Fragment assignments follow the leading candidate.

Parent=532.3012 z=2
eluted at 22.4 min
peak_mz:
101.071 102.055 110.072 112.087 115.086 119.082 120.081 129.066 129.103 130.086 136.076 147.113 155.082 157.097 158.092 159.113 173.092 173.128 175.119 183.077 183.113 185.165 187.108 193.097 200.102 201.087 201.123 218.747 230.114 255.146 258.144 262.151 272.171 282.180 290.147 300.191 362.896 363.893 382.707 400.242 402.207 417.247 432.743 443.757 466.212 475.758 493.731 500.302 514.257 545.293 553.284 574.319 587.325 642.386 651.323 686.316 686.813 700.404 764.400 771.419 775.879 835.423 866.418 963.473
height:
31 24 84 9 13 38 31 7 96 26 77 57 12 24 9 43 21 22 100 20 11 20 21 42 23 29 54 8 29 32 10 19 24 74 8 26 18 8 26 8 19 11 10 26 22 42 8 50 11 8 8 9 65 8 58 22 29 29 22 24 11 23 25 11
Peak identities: 175.119 y1 +R, 466.212 y4 +GSM[Oxidation], 651.323 y6 +GK, 764.400 y7 +L, 382.707 y7^2, 475.758 y9^2 +SV, 201.123 b2 +IS, 300.191 b3 +V, 158.092 y1-NH3, 402.207 y4-CH4SO, 587.325 y6-CH4SO, 700.404 y7-CH4SO, 443.757 y9-CH4SO^2, 183.113 b2-H2O, 282.180 b3-H2O, 173.128 a2, 500.302 p-CH4SO^2, 112.087 immonium R-NH3
Candidate sequences:
- ISVLGKGSM[Oxidation]R 0.99
Modifications: oxidation on M9
Elemental formula: C44H82N14O14S
Calculated monoisotopic mass: 1062.5856 Da
Error: +2.1 ppm
Share of listed intensity explained: 37%
Backbone bonds with an ion: 6 of 9
Source protein: KH domain-containing, RNA-binding, signal transduction-associated protein 1 (Khdrbs1, Q60749)
Location: 195-204
Protein's organism: Mus musculus
Precursor neutral mass: 1062.588 Da

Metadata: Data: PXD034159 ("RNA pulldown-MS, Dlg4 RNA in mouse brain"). The analysed material came from Mus musculus. Sample conditions: material: brain lysate; extract: RNA pulldown eluate (biotin elution). The proteins underwent trypsin digestion. Note that the instrument was Q Exactive HF.